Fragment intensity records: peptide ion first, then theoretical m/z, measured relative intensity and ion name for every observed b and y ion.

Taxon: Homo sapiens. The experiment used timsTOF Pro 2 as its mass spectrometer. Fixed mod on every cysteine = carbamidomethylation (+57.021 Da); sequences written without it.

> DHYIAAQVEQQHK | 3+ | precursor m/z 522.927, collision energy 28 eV
967.496 / 300 (y8)
898.442 / 125 (b8)
799.373 / 262 (b7)
768.400 / 300 (y6)
671.315 / 262 (b6)
669.331 / 400 (y5)
657.844 / 512 (y11 2+)
600.278 / 425 (b5)
540.289 / 275 (y4)
529.241 / 749 (b4)
449.725 / 662 (b8 2+)
416.156 / 624 (b3)
400.190 / 699 (b7 2+)
284.172 / 737 (y2)
253.093 / 999 (b2)

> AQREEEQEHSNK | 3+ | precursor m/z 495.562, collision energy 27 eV
1000.433 / 253 (y8)
871.390 / 301 (y7)
743.332 / 253 (b6)
742.348 / 144 (y6)
669.787 / 626 (b11 2+)
643.292 / 457 (y10 2+)
614.289 / 999 (y5)
612.766 / 481 (b10 2+)
569.250 / 686 (b9 2+)
565.241 / 602 (y9 2+)
485.247 / 313 (y4)
436.199 / 578 (y7 2+)
371.678 / 301 (y6 2+)
356.204 / 614 (b3)
348.188 / 602 (y3)
307.648 / 734 (y5 2+)

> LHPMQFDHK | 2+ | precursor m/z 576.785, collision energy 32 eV
902.419 / 720 (y7)
869.397 / 90 (b7)
805.366 / 999 (y6)
674.326 / 414 (y5)
546.267 / 369 (y4)
399.199 / 810 (y3)
284.172 / 243 (y2)
251.150 / 810 (b2)

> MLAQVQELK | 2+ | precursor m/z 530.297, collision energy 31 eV
815.462 / 734 (y7)
744.425 / 449 (y6)
616.366 / 999 (y5)
543.296 / 224 (b5)
517.298 / 489 (y4)
444.228 / 347 (b4)
389.239 / 367 (y3)
316.169 / 306 (b3)
260.197 / 571 (y2)
245.132 / 275 (b2)

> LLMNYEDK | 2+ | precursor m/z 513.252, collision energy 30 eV
912.413 / 271 (y7)
799.329 / 999 (y6)
764.365 / 113 (b6)
668.289 / 714 (y5)
554.246 / 506 (y4)
391.182 / 408 (y3)
262.140 / 295 (y2)
227.175 / 295 (b2)

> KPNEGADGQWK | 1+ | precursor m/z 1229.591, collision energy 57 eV
1101.496 / 508 (y10)
1083.485 / 508 (b10)
1004.443 / 841 (y9)
897.406 / 421 (b9)
890.400 / 666 (y8)
769.348 / 438 (b8)
761.358 / 946 (y7)
712.326 / 999 (b7)
704.336 / 754 (y6)
633.299 / 438 (y5)
597.299 / 841 (b6)
518.272 / 719 (y4)
469.241 / 403 (b4)
333.192 / 438 (y2)